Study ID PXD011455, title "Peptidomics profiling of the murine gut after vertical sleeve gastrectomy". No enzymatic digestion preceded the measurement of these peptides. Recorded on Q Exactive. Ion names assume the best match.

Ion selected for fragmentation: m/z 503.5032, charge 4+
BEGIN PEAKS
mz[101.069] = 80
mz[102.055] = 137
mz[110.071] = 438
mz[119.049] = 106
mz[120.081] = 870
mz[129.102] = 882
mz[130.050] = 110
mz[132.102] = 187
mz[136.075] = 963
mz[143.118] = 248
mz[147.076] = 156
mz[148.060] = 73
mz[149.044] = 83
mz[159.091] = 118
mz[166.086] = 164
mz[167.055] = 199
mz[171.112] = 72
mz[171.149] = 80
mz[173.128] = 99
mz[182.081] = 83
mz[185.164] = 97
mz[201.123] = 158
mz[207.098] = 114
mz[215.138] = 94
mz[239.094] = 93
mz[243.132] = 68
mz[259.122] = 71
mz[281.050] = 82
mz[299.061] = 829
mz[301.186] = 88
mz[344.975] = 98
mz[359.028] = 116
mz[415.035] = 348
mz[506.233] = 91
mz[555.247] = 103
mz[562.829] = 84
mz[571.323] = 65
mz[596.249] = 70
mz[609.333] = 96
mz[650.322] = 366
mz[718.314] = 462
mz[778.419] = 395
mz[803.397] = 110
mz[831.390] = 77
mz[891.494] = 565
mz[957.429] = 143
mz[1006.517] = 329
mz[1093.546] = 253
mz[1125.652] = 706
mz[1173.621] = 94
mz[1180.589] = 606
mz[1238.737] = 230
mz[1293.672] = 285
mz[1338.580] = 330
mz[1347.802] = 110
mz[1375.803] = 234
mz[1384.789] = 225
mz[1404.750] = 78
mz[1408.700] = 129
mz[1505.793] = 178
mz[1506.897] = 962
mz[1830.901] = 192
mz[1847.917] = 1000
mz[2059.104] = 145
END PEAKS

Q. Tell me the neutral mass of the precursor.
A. In daltons, 2009.984, from (m/z − 1.00728) × 4.

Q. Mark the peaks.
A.
* 147.076 = y(1) +Q
* 650.322 = y(5)
* 778.419 = y(6) +K
* 891.494 = y(7) +I
* 1006.517 = y(8) +D
* 1180.589 = y(10) +SS
* 1293.672 = y(11) +L
* 1408.700 = y(12) +D
* 1847.917 = y(16)
* 506.233 = b(4)
* 718.314 = b(6) +PD
* 831.390 = b(7) +L
* 130.050 = y(1)-NH3
* 1830.901 = y(16)-NH3
* 803.397 = a(7)
* 173.128 = LS-CO internal
* 201.123 = LS internal
* 101.069 = immonium Q
* 102.055 = immonium E
* 120.081 = immonium F
* 136.075 = immonium Y

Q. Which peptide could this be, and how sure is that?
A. YGREPDLSSDIKERFAQ
ID confidence: high, 99%

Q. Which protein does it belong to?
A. Major urinary protein 11 (Mup11, P04938), residues 139 to 155 (not unique: other genes encoding it, 14).

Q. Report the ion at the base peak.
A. m/z: 1847.917 | Ion: y(16) | Description: the last 16 residues (GREPDLSSDIKERFAQ), charge 1+